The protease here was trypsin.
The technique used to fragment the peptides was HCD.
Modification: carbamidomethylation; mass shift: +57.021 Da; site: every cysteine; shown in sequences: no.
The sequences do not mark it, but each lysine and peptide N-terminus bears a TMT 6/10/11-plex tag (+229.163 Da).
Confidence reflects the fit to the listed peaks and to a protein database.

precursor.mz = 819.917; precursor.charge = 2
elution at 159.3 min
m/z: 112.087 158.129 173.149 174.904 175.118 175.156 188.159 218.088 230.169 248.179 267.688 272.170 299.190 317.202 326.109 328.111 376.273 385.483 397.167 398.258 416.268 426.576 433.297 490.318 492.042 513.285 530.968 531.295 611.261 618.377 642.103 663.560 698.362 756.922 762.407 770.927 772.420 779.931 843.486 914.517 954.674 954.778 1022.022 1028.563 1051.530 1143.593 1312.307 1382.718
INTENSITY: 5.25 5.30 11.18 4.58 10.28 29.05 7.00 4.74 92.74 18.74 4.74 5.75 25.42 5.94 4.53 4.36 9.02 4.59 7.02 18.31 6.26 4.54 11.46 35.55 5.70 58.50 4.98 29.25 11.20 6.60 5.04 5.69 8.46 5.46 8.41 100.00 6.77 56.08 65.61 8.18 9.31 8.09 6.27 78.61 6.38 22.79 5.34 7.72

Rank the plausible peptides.
S(+79.97)VDGGAPQQGGK (0.99)

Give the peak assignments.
{"230.169": "whole tag", "376.273": "y1", "397.167": "b1", "398.258": "b2-H3PO4", "416.268": "y2-NH3", "433.297": "y2", "490.318": "y3", "513.285": "b3-H3PO4", "611.261": "b3", "618.377": "y4", "698.362": "b6-H3PO4", "770.927": "precursor-H3PO4++", "843.486": "y6", "914.517": "y7", "1028.563": "y9", "1051.530": "b9-H3PO4", "1143.593": "y10"}

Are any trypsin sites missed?
No site was missed.

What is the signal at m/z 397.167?
m/z 397.167 is identified as b1, representing the first residue (S), charge 1+.